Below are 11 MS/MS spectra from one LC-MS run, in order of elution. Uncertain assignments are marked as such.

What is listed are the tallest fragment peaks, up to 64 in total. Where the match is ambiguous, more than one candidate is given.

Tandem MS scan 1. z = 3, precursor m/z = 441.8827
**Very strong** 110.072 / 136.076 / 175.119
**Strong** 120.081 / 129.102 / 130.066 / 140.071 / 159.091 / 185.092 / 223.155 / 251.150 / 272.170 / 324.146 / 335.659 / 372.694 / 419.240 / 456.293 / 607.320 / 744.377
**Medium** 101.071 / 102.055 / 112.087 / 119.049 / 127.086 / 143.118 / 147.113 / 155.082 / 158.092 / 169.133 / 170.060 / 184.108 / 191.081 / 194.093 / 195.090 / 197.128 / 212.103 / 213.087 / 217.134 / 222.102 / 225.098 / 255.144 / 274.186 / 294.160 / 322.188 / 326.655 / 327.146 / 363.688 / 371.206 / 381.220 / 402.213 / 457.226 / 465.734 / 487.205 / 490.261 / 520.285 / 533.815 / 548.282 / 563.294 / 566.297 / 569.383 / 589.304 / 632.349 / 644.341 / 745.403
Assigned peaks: 101.07 = a1; 110.07 = immonium H; 112.09 = immonium R-NH3; 120.08 = immonium F; 136.08 = immonium Y; 158.09 = y1-NH3; 159.09 = immonium W; 175.12 = y1; 212.10 = b2-H2O; 213.09 = b2-NH3; 225.10 = int(HS); 322.19 = y2; 324.15 = int(WH); 363.69 = y6-H2O++; 372.69 = y6++; 402.21 = y3-NH3; 419.24 = y3; 465.73 = y7++; 520.29 = y4; 589.30 = y5-H2O; 607.32 = y5; 744.38 = y6
Peptide: QTYWHSTPFR isolated at M+1
Certainty: 0.99
PTMs: none; Molecular formula: C62H83N17O16; Share of listed intensity explained: 57%; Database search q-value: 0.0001

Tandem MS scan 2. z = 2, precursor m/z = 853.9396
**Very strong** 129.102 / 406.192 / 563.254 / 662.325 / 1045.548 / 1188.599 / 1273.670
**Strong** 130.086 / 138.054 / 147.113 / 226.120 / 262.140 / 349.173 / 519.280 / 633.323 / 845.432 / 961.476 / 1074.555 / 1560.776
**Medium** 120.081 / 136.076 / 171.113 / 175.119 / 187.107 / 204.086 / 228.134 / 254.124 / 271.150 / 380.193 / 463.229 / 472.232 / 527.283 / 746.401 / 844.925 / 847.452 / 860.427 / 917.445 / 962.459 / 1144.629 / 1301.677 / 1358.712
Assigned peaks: none made
Peptide: unidentified

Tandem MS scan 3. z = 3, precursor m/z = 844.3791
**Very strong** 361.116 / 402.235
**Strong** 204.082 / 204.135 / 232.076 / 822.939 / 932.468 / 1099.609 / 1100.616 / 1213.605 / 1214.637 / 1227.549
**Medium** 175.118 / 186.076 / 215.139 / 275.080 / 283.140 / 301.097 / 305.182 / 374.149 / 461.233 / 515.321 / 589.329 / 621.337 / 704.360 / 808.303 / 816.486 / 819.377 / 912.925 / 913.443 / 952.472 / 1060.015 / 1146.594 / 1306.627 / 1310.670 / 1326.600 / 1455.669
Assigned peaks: 301.10 = b3-H2O; 461.23 = y4; 589.33 = y5; 704.36 = y6; 819.38 = y7; 912.93 = y17++; 932.47 = y8; 1146.59 = y10
Peptide: ASC(+57.02)NSWGTGNGEYTLLDDKANEK isolated at M+1
Certainty: 0.90
PTMs: carbamidomethylation on C3; Molecular formula: C105H160N30O41S; Share of listed intensity explained: 14%; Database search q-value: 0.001

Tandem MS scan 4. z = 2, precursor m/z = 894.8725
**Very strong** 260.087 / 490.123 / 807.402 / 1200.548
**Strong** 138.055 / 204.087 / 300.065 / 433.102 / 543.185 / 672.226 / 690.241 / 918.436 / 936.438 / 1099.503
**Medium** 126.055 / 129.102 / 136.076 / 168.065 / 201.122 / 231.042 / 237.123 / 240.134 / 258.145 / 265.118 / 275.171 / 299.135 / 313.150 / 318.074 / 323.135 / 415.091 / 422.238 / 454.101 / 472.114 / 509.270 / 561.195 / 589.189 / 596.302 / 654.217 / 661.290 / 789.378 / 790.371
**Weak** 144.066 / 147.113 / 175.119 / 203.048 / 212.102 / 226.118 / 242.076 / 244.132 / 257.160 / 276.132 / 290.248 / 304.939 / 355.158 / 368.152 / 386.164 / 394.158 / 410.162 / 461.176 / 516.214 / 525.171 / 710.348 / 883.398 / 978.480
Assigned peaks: 129.10 = y1-H2O; 136.08 = immonium Y; 147.11 = y1; 201.12 = int(VT); 203.05 = a2; 212.10 = int(PN); 231.04 = b2; 237.12 = int(TY-CO); 242.08 = int(SDG-H2O); 257.16 = y2-H2O; 258.15 = y2-NH3; 260.09 = int(SDG); 265.12 = int(TY); 275.17 = y2; 276.13 = int(FQ); 299.14 = int(PNS); 300.07 = b3-H2O; 318.07 = b3; 386.16 = int(PNSS); 394.16 = int(TYE); 415.09 = b4-H2O; 422.24 = y3; 433.10 = b4; 472.11 = b5-H2O; 490.12 = b5; 509.27 = y4; 561.20 = a6; 589.19 = b6; 596.30 = y5; 661.29 = int(PNSSFQ); 672.23 = b7-H2O; 690.24 = b7; 710.35 = y6; 789.38 = y7-H2O; 790.37 = y7-NH3; 807.40 = y7; 918.44 = y8-H2O; 936.44 = y8; 1099.50 = y9; 1200.55 = y10
Peptide: C(+39.99)SSDGVTYEPNSSFQK
Certainty: 0.75

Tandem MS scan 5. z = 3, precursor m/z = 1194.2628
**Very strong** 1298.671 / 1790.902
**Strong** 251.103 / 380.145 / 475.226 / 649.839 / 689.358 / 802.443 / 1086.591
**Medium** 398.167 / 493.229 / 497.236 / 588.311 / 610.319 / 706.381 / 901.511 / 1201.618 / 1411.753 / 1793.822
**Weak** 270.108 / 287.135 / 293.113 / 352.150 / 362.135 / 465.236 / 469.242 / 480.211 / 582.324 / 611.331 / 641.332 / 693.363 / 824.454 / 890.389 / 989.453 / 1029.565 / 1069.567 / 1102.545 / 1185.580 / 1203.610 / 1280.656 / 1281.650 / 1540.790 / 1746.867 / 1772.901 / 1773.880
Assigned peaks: none made
Peptide: no reliable match

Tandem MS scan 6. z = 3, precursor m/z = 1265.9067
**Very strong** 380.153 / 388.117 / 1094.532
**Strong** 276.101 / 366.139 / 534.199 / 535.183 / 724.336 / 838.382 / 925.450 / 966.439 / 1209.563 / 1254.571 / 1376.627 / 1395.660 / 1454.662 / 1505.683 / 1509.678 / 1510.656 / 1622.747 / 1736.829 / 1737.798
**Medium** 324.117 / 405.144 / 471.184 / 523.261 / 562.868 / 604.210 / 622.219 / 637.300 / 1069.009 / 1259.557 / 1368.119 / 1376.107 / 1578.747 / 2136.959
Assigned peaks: 276.10 = b2; 388.12 = b3-NH3; 405.14 = b3; 523.26 = y4; 534.20 = b4-H2O; 535.18 = b4-NH3; 622.22 = b5-NH3; 637.30 = y5; 724.34 = y6; 838.38 = y7; 925.45 = y15++; 966.44 = y8; 1094.53 = y9; 1209.56 = y10; 1254.57 = y22++; 1259.56 = prec-NH3+++; 1376.11 = y24++; 1509.68 = y12; 1622.75 = y13; 1736.83 = y14
Peptide: QM(+15.99)EFSFTGVNEGESVNGDLNLNWDKQNSNSNFR isolated at M+2
Certainty: 0.55
Other contenders: QM(+15.99)EFSFTGVNEGESVN(+0.98)GDLNLNWDKQNSNSNFR isolated at M+1 (0.30); QM(+15.99)EFSFTGVN(+0.98)EGESVNGDLNLNWDKQNSNSNFR isolated at M+1 (0.10)

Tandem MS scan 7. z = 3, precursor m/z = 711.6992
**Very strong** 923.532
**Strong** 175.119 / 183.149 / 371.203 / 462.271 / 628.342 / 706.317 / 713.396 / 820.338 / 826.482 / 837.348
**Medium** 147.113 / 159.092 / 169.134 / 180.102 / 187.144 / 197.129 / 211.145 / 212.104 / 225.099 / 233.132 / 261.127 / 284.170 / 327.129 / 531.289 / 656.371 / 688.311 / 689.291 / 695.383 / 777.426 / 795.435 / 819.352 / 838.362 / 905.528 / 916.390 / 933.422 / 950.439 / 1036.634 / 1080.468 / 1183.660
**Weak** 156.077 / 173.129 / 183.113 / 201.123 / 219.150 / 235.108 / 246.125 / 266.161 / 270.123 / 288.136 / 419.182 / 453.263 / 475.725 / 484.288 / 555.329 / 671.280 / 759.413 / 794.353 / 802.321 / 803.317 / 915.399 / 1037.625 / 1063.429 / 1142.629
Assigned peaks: 147.11 = y1; 173.13 = int(LS-CO); 183.11 = int(LS-H2O); 183.15 = int(LP-CO); 201.12 = int(LS); 211.15 = int(LP); 212.10 = b2-NH3; 225.10 = int(SH); 233.13 = int(LM(+15.99)-CO); 261.13 = int(LM(+15.99)); 266.16 = y2-H2O; 284.17 = y2; 327.13 = b3-NH3; 371.20 = y3; 419.18 = b7++; 453.26 = y9-H2O++; 462.27 = y9++; 475.73 = b8++; 484.29 = y4; 555.33 = y5; 656.37 = y6; 688.31 = b6-H2O; 689.29 = b6-NH3; 695.38 = y7-H2O; 706.32 = b6; 713.40 = y7; 819.35 = b7-H2O; 820.34 = b7-NH3; 826.48 = y8; 837.35 = b7; 905.53 = y9-H2O; 923.53 = y9; 933.42 = b8-NH3; 950.44 = b8; 1036.63 = y10; 1080.47 = b9-NH3; 1183.66 = y11
Peptide: (+43.01)-KGDFNTMLM(+15.99)LPLGTALSHK
Certainty: 0.90
PTMs: carbamylation on the N-terminus and oxidation on M9; Molecular formula: C93H153N25O28S2; Precursor mass error: -0.0 ppm; Share of listed intensity explained: 73%; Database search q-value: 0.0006

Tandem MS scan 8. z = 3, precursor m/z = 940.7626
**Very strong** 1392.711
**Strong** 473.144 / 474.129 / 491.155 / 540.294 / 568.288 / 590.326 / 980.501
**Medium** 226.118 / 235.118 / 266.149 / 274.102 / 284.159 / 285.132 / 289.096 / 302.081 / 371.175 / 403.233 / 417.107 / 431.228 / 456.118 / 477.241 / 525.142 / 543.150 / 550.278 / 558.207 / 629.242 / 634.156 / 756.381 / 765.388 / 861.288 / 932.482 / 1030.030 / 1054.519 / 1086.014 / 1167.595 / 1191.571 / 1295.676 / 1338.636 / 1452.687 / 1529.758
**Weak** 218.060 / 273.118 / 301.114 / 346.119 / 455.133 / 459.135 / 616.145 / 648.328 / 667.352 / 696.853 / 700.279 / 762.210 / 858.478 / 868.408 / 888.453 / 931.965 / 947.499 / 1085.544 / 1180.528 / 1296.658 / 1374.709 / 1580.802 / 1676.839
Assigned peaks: 218.06 = int(GC(+57.02)); 226.12 = int(PQ); 235.12 = int(HP); 266.15 = int(VPS-H2O); 274.10 = int(GTD); 284.16 = int(VPS); 285.13 = int(FH); 289.10 = int(C(+57.02)Q); 302.08 = b3; 346.12 = int(GC(+57.02)Q); 417.11 = b4; 431.23 = int(PSVF); 456.12 = b5-H2O; 474.13 = b5; 477.24 = y4; 568.29 = int(PSVFH); 590.33 = y5; 616.15 = b6-H2O; 634.16 = b6; 648.33 = y11++; 696.85 = y12++; 756.38 = y13-H2O++; 762.21 = b7; 765.39 = y13++; 861.29 = b8; 868.41 = y7; 888.45 = y15++; 931.97 = y16++; 980.50 = y17++; 1030.03 = y18++; 1054.52 = y9; 1085.54 = y19-NH3++; 1167.60 = y10; 1295.68 = y11; 1374.71 = y12-H2O; 1392.71 = y12; 1529.76 = y13; 1676.84 = y14
Peptide: C(+39.99)GTDGC(+57.02)QVPSVFHPQLSVYDISSQR
Certainty: 0.70

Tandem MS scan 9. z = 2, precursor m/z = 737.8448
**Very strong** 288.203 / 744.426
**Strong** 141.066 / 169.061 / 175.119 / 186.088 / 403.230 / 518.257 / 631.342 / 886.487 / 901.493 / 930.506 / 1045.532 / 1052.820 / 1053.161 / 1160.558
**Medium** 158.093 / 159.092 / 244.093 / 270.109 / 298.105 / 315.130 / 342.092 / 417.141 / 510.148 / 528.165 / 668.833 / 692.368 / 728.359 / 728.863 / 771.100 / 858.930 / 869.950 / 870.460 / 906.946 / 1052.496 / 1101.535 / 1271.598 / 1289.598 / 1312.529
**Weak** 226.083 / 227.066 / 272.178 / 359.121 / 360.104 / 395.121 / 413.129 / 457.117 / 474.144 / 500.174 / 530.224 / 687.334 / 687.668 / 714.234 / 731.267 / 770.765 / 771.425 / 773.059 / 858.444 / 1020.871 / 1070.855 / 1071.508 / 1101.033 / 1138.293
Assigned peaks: 158.09 = a2; 159.09 = immonium W; 169.06 = b2-NH3; 175.12 = y1; 186.09 = b2; 226.08 = int(NE-H2O); 244.09 = int(NE); 288.20 = y2; 298.11 = b3-NH3; 315.13 = b3; 342.09 = int(EDD-H2O); 359.12 = int(NED); 360.10 = int(EDD); 403.23 = y3; 413.13 = b4-NH3; 417.14 = int(DDW); 474.14 = int(NEDD); 518.26 = y4; 530.22 = int(DDWL); 631.34 = y5; 714.23 = b6-NH3; 731.27 = b6; 744.43 = y6; 930.51 = y7; 1045.53 = y8; 1160.56 = y9; 1271.60 = y10-H2O; 1289.60 = y10
Peptide: ANEDDWLIDDLR
Certainty: 0.99
PTMs: none; Molecular formula: C63H95N17O24; Precursor mass error: +1.0 ppm; Share of listed intensity explained: 67%; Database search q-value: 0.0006

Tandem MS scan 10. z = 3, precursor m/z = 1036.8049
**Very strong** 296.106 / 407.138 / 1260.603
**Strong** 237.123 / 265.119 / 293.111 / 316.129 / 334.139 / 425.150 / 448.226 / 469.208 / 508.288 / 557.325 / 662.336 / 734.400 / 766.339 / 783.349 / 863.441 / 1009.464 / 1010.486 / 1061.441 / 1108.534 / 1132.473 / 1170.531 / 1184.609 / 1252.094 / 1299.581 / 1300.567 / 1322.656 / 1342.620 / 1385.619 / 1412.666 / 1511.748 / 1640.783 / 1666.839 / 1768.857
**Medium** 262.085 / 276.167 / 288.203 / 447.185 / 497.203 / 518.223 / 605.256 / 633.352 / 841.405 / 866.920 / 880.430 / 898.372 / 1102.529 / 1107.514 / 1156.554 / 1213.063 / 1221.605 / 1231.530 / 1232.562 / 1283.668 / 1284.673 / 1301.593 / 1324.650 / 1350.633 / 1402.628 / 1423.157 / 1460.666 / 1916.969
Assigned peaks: 237.12 = a2; 262.09 = int(TC(+57.02)); 265.12 = b2; 293.11 = int(YE); 407.14 = b3-H2O; 425.15 = b3; 447.19 = int(PGYE); 448.23 = y3; 518.22 = int(PGYEA); 605.26 = int(PGYEAS); 633.35 = y5; 734.40 = y6; 863.44 = y7; 1010.49 = y8; 1170.53 = y9; 1252.09 = y21-NH3++; 1260.60 = y21++; 1299.58 = y10; 1412.67 = y11; 1511.75 = y12; 1640.78 = y13; 1768.86 = y14
Peptide: YTC(+57.02)YPGYEASFKEVIEC(+57.02)FETGKWSR isolated at M+1
Certainty: 0.99
PTMs: carbamidomethylation on C3 and carbamidomethylation on C17; Molecular formula: C141H199N33O43S2; Share of listed intensity explained: 50%; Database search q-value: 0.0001

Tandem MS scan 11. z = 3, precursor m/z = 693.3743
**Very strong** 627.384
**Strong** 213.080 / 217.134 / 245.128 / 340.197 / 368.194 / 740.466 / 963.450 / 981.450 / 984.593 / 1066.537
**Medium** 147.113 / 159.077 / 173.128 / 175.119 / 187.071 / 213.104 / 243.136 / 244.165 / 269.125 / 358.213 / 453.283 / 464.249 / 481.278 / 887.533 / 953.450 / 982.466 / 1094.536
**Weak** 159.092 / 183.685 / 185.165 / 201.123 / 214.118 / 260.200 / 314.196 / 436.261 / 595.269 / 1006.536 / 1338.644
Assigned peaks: 147.11 = y1; 159.08 = a2; 173.13 = int(SI-CO); 187.07 = b2; 201.12 = int(SI); 214.12 = int(NV); 217.13 = int(PF-CO); 245.13 = int(PF); 260.20 = y2; 269.13 = int(PGN); 314.20 = y6++; 358.21 = int(IPF); 368.19 = int(PGNV); 481.28 = int(PGNVL); 627.38 = y6; 740.47 = y7; 887.53 = y8; 953.45 = a10; 963.45 = b10-H2O; 981.45 = b10; 984.59 = y9; 1066.54 = a11; 1094.54 = b11; 1338.64 = b13
Peptide: DAIEGITTASIPFIPGNVLK with a sodium ion in place of a proton (+21.982 Da); the site is not settled
Certainty: 0.40

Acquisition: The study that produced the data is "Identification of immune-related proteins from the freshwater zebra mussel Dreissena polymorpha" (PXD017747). Sample origin: Dreissena polymorpha. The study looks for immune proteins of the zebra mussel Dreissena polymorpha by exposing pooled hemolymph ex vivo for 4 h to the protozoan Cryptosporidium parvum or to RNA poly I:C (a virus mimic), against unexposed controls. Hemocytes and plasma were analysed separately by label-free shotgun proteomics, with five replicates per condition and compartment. Hemolymph centrifuged into hemocytes (Tri-reagent extraction) and plasma (acetone precipitation); short SDS-PAGE migration, single band, trypsin digestion; nanoLC C18 90 min gradient, Q Exactive HF data-dependent Top20, spectral counting. The proteins had been digested by trypsin. The mass spectrometer used for acquisition was Q Exactive HF.